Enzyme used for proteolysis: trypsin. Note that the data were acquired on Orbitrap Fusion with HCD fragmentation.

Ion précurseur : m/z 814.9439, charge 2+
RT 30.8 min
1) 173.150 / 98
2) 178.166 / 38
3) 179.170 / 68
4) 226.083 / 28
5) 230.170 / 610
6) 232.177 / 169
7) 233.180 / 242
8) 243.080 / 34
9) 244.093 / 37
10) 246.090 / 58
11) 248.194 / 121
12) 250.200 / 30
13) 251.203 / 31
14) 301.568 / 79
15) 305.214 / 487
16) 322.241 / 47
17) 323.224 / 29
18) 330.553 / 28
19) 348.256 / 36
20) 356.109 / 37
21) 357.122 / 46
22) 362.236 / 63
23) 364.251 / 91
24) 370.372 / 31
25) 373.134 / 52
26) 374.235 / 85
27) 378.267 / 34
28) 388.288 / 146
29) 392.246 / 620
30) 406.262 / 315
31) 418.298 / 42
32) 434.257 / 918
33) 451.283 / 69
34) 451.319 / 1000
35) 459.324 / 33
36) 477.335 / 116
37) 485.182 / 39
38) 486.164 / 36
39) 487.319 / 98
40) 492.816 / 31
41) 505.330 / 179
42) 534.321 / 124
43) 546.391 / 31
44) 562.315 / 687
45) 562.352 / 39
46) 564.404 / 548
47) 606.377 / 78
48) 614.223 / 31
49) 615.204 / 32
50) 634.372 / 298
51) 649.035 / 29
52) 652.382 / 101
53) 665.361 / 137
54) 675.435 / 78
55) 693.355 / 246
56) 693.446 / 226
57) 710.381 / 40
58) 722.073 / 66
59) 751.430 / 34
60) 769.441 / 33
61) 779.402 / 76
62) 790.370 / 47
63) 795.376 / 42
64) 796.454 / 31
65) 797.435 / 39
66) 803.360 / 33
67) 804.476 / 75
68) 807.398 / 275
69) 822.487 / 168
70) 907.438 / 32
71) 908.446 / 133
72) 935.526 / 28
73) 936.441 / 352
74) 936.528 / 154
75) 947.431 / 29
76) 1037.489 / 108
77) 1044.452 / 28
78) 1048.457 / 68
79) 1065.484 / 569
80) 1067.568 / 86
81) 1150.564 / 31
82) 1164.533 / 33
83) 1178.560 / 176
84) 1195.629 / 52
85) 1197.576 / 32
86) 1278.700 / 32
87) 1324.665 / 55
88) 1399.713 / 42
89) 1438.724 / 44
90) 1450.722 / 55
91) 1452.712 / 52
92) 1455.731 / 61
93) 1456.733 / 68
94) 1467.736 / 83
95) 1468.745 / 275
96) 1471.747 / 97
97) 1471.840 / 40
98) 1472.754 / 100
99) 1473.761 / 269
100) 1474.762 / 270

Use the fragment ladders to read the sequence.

Precursor m/z 814.9439 at 2+ works out to 1627.873 Da neutral mass.

The y series is read from the C-terminus and starts from water plus a proton (19.018):
y1 451.319: +432.301 = K(+304.21)
y2 564.404: +113.085 = L/I
y3 693.446: +129.042 = E
y4 822.487: +129.041 = E
y5 936.528: +114.041 = N
y6 1067.568: +131.040 = M
y7 1195.629: +128.061 = Q
From the last y ion to the intact peptide (MH+): 433.25 = E with the terminal +304.21

Reading from the N-terminal end, the b series starts at a proton (1.007):
b1 434.257: +433.250 = E with the terminal +304.21
b2 562.315: +128.058 = Q
b3 693.355: +131.040 = M
b4 807.398: +114.043 = N
b5 936.441: +129.043 = E
b6 1065.484: +129.043 = E
b7 1178.560: +113.076 = L/I
What is left from the last b ion to MH+ less water: 432.31 = K(+304.21)

The spectrum is assigned to [+304.2071]-EQMNEELK[+304.2071], calculated mass 1627.874 Da. These steps cannot tell L from I.

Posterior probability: 99%
Fragment matches:
  451.319 y1
  434.257 b1
  562.315 b2
  1065.484 b6
  564.404 y2
  305.214 whole tag
  936.441 b5
  406.262 a1
  807.398 b4
  693.355 b3
  693.446 y3
  1178.560 b7
  822.487 y4
  936.528 y5
  665.361 a3
  908.446 a5
  534.321 a2
  1037.489 a6
  1067.568 y6
  675.435 y3-H2O
  779.402 a4
  804.476 y4-H2O
  1048.457 b6-NH3
  246.090 internal-MN
  1195.629 y7
  373.134 internal-NEE
  790.370 b4-NH3
  244.093 internal-NE
  546.391 y2-H2O
  1150.564 a7
  226.083 internal-NE-H2O